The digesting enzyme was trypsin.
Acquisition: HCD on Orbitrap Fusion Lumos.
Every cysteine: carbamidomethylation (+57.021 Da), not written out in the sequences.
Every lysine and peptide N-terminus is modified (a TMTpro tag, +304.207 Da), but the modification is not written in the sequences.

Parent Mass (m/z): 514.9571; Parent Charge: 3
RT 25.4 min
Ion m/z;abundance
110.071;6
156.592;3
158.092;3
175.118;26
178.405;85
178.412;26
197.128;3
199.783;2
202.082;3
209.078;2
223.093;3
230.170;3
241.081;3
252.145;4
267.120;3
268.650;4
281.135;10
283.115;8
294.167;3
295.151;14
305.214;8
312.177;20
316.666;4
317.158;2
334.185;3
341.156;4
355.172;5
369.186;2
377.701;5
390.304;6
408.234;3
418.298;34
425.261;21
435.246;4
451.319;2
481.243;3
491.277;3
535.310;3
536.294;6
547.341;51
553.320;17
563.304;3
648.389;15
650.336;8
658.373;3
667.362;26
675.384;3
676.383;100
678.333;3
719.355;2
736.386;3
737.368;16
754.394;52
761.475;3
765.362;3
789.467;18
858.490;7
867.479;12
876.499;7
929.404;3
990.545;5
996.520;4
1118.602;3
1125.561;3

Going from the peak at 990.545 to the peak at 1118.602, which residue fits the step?
The difference is 128.057, which corresponds to glutamine (Q), residue mass 128.059.

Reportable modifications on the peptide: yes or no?
No modification to report.

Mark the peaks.
676.383,b3+
754.394,y6+
547.341,b2+
418.298,b1+
175.118,y1+
667.362,y5+
425.261,y3+
312.177,y2+
789.467,b4+
553.320,y4+
737.368,y6-NH3+
648.389,a3+
295.151,y2-NH3+
867.479,y7+
305.214,cleaved tag
650.336,y5-NH3+
876.499,b5+
858.490,b5-H2O+
110.071,Imm-H
390.304,a1+
536.294,y4-NH3+
990.545,b6+
377.701,y6++
996.520,y8+
268.650,y4-NH3++
1125.561,y9+
1118.602,b7+
736.386,y6-H2O+
156.592,y2++
202.082,internal SN
408.234,y3-NH3+
334.185,y5++
658.373,b3-H2O+
294.167,y2-H2O+
158.092,y1-NH3+
535.310,y4-H2O+
761.475,a4+
369.186,y6-NH3++

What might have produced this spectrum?
LEELSNQLHR
ID confidence: 0.99

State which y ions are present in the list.
y1, y2, y3, y4, y5, y6, y7, y8 and y9.

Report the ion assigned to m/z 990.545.
Peak m/z 990.545 -> b6+: the first 6 residues (LEELSN), charge 1+.